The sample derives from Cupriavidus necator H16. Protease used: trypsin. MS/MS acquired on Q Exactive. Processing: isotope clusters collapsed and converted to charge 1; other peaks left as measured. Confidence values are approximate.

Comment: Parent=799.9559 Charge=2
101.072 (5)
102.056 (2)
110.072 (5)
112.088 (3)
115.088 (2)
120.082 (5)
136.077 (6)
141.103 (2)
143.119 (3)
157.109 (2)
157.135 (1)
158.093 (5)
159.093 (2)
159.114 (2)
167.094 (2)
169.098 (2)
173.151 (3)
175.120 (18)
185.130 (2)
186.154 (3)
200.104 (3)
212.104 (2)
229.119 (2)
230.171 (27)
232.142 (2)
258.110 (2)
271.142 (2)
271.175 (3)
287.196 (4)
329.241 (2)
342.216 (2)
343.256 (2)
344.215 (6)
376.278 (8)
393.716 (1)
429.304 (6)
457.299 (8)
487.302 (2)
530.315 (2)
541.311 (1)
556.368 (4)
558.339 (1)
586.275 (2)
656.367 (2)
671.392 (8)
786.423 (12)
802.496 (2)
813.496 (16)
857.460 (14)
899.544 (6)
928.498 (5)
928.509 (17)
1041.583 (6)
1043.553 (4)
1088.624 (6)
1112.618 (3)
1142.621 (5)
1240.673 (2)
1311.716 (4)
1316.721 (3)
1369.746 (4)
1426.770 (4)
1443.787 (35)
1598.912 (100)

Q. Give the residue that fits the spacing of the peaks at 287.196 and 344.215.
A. The difference is 57.019, which corresponds to glycine (G), residue mass 57.021.

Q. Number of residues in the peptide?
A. 14 residues in total.

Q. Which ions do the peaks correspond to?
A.
101.072	immonium Q
112.088	immonium R-NH3
157.109	y1-H2O+
158.093	y1-NH3+
175.120	y1+
230.171	intact tag
258.110	DAA internal
271.142	AQA internal
271.175	y2-NH3+
287.196	b1+
342.216	y3-NH3+
344.215	b2+
429.304	a3+
457.299	b3+
487.302	y4+
541.311	y5-NH3+
556.368	b4+
558.339	y5+
671.392	b5+
786.423	b6+
813.496	y8+
857.460	b7+
928.498	b8+
1041.583	b9+
1043.553	y10+
1112.618	b10+
1142.621	y11+
1240.673	b11+
1311.716	b12+
1598.912	parent+

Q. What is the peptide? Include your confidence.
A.
1. (+229.16)-GGIVDDAALAQALR - 99%